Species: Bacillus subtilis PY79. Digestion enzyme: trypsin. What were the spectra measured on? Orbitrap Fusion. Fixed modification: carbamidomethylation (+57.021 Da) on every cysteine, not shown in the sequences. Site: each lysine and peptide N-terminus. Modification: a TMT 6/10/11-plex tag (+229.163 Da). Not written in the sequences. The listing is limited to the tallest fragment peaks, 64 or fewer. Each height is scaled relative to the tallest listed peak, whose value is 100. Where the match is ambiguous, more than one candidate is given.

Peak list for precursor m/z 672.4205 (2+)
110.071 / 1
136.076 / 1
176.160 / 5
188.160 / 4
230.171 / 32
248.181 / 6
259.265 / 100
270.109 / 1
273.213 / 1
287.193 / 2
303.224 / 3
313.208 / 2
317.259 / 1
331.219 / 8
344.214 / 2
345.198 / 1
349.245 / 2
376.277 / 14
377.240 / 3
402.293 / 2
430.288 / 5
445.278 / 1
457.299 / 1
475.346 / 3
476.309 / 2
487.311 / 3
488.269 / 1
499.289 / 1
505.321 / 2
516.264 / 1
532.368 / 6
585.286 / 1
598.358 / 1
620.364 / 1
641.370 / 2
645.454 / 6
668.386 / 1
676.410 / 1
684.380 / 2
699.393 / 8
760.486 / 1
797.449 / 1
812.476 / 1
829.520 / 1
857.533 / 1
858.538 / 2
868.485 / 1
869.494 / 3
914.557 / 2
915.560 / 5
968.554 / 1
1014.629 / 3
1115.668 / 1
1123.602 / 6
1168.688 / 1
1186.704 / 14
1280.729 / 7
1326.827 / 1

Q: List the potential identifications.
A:
1. TVGPDIGVK 99%

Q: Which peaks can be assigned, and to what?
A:
* 230.17 = intact tag
* 376.28 = y1
* 331.22 = b1
* 699.39 = b5
* 645.45 = y4
* 532.37 = y3
* 430.29 = b2
* 303.22 = a1
* 475.35 = y2
* 487.31 = b3
* 869.49 = b7
* 402.29 = a2
* 914.56 = y7
* 812.48 = b6
* 760.49 = y5
* 270.11 = internal GPD
* 857.53 = y6

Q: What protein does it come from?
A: Deoxyribose-phosphate aldolase (deoC, P39121), residues 173 to 181.